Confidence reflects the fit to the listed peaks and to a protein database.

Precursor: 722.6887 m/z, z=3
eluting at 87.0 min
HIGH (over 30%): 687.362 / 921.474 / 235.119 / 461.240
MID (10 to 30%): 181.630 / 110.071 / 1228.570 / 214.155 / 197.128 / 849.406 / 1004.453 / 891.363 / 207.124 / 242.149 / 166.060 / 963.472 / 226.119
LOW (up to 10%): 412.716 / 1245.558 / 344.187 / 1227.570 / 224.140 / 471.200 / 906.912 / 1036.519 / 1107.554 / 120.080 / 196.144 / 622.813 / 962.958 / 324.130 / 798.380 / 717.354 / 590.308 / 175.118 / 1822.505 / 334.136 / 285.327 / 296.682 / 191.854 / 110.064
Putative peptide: QLLDTGFFHADPHPGNMIR (99%)
PTMs: none | Molecular formula: C97H144N28O27S | Monoisotopic mass: 2165.0476 Da | Precursor mass error: -1.6 ppm | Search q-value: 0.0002 | Neutral mass: 2165.044 Da | Order not shown by the fragments: Q1-L2, L3-T5, G6-F8, G15-I18
Ions assigned:
110.071 → imm(H)
120.080 → imm(F)
175.118 → y1
207.124 → PH-28 internal
214.155 → a2
224.140 → b2-18
235.119 → PH internal
242.149 → b2
324.130 → HAD internal
344.187 → y6^2
412.716 → y7^2
461.240 → y8^2
471.200 → FHAD internal
590.308 → y5
622.813 → y11^2
687.362 → y6
798.380 → y14^2
921.474 → y8
962.958 → y17^2
1036.519 → y9
1107.554 → y10
1227.570 → b11-18
1228.570 → b11-17

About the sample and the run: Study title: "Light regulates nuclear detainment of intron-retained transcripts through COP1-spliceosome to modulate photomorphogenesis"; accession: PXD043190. Sample species: Arabidopsis thaliana. Conditions of this sample: genotype: DCS3 overexpression (HA tag); treatment: immunoprecipitation bait DCS3 (HA tag). Digestion was done with trypsin. Instrument used: Orbitrap Fusion. Fragmentation used: HCD.